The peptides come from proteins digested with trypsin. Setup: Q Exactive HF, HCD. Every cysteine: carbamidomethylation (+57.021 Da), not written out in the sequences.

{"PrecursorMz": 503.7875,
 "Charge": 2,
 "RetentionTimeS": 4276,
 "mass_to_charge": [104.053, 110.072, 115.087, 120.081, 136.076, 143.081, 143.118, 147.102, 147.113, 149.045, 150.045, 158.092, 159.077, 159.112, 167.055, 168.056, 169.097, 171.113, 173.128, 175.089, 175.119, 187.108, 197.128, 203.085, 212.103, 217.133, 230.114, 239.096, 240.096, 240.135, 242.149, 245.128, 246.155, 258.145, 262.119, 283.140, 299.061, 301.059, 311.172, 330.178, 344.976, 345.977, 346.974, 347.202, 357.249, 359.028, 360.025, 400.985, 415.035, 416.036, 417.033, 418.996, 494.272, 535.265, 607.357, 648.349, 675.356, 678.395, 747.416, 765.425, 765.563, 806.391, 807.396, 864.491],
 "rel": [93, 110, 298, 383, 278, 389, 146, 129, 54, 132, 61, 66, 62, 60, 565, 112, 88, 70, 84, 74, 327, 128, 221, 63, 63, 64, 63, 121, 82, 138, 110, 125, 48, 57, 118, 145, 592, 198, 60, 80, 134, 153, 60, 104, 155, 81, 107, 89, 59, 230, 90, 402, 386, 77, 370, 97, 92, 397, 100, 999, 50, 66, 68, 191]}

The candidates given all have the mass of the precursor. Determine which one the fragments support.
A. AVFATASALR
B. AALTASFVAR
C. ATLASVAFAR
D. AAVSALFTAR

Answer: D, AAVSALFTAR. Ion matches (b and y): 2 for A, 4 for B, 2 for C and 10 for D.

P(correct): 99%
Fragment ions: 765.425 y7, 678.395 y6, 143.081 b2, 494.272 y4, 120.081 immonium F, 607.357 y5, 175.119 y1, 115.087 a2, 864.491 y8, 143.118 int AV-CO, 240.135 int AVS-H2O, 187.108 int VS, 242.149 b3, 347.202 y3, 747.416 y7-H2O, 169.097 int VS-H2O, 330.178 y3-NH3, 171.113 int AV, 158.092 y1-NH3, 159.077 int SA, 311.172 b4-H2O, 159.112 int VS-CO, 258.145 int AVS, 246.155 y2